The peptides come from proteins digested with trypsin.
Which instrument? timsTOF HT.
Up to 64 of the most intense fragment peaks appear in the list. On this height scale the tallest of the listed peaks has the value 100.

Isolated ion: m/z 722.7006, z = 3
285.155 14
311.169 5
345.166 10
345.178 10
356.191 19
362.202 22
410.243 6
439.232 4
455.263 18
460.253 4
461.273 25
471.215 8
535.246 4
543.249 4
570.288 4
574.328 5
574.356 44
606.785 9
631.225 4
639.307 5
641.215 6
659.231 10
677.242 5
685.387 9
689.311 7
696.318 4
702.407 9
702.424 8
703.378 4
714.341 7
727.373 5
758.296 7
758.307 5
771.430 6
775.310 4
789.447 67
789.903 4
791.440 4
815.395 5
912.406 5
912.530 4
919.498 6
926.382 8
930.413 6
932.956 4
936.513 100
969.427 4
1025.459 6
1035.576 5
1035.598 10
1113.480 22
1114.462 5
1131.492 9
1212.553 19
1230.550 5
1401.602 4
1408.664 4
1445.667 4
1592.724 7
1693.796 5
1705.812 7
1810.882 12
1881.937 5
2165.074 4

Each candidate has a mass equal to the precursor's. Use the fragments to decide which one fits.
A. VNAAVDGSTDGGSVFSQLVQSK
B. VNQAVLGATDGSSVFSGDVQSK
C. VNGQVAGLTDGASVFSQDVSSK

A, sequence VNAAVDGSTDGGSVFSQLVQSK. For the b and y ions, the match counts are 20 for A, 3 for B and 1 for C.

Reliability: 99%
Identified fragments: 936.513: y8; 789.447: y7; 574.356: y5; 461.273: y4; 1113.480: b13-H2O; 362.202: y3; 1212.553: b14-H2O; 356.191: b4; 455.263: b5; 285.155: b3; 1810.882: y18; 345.178: y3-NH3; 702.407: y6; 685.387: y6-NH3; 1131.492: b13; 714.341: b8; 1592.724: b17; 1705.812: b18; 930.413: b10; 919.498: y8-NH3; 771.430: y7-H2O; 1035.576: y9; 1881.937: y19; 912.406: b10-H2O; 1230.550: b14; 1114.462: b13-NH3; 815.395: b9; 1693.796: y17-H2O; 460.253: y8-NH3^2; 969.427: b11-H2O; 570.288: b6; 696.318: b8-H2O; 932.956: y19-NH3^2; 789.903: y16-H2O^2